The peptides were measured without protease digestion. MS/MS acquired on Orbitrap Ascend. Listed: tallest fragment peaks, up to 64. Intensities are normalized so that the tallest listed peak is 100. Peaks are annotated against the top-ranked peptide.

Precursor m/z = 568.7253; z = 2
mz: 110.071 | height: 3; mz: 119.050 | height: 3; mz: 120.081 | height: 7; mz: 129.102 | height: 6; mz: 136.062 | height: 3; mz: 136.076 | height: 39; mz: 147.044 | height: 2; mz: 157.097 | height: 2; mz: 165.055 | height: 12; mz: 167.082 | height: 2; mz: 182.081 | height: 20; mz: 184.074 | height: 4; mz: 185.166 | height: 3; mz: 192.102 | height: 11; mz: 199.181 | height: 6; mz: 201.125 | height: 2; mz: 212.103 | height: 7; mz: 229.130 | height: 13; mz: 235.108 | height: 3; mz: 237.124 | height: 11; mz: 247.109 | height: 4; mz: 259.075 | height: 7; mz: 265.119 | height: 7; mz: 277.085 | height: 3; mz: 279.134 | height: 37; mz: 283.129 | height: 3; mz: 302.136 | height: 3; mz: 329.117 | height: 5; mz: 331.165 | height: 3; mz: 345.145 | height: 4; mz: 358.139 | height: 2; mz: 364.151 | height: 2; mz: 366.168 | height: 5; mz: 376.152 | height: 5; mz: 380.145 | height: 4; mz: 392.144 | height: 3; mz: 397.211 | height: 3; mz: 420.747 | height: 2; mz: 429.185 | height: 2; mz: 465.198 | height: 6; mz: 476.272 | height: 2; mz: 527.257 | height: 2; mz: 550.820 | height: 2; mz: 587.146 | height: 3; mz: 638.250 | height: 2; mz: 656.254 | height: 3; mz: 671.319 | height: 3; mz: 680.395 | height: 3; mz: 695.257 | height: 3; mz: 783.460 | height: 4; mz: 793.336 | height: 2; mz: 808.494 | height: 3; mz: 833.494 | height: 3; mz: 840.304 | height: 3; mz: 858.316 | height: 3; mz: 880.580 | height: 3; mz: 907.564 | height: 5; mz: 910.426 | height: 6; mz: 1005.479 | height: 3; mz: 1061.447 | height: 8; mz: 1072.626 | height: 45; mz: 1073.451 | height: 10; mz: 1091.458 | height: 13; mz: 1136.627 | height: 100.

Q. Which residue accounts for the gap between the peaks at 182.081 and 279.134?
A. The gap amounts to 97.053; the matching residue is proline (P) at residue mass 97.053.

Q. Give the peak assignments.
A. y1 +Y 182.08; y2 +P 279.13; y3 +S 366.17; b2 +YT 265.12; b3 +D 380.15; b5 +FE 656.25; b7 +DS 858.32; b2-H2O 247.11; b5-H2O 638.25; b7-H2O 840.30; a2 237.12; internal-TDF 364.15; internal-DFE 392.14; immonium F 120.08; immonium Y 136.08

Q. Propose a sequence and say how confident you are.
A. YTDFEDSPY
Confidence: 99%